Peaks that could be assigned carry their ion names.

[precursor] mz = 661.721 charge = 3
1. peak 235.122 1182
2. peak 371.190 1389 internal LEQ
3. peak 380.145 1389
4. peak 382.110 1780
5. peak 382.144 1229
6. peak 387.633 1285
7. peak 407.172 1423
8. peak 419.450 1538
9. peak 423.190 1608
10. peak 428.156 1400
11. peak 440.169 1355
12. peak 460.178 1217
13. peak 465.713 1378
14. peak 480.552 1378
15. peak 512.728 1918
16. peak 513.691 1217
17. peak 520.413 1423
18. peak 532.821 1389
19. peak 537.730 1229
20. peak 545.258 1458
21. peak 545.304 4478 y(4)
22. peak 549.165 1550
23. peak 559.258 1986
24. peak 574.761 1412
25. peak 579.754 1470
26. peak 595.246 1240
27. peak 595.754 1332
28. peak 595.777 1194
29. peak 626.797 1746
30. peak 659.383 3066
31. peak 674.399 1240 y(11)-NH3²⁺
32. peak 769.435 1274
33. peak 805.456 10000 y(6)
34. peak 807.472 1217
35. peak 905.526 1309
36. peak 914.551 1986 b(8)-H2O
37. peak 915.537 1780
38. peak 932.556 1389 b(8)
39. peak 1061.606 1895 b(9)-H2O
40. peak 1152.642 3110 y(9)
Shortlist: {"[Carbamidomethyl]-LIPHTVLTFVFLEQLR": "25%", "LIPH[Carbamidomethyl]TVLTFVFLEQLR": "10%"}
Positional isomers that this scan does not fully resolve.

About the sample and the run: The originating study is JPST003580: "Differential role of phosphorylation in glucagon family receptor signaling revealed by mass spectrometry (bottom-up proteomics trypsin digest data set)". Species sampled: Homo sapiens. The sample: strain: FreeStyle 293-F; material: cells; treatment: vehicle (DMSO); time: 10 min. The protein sample was treated with trypsin for digestion.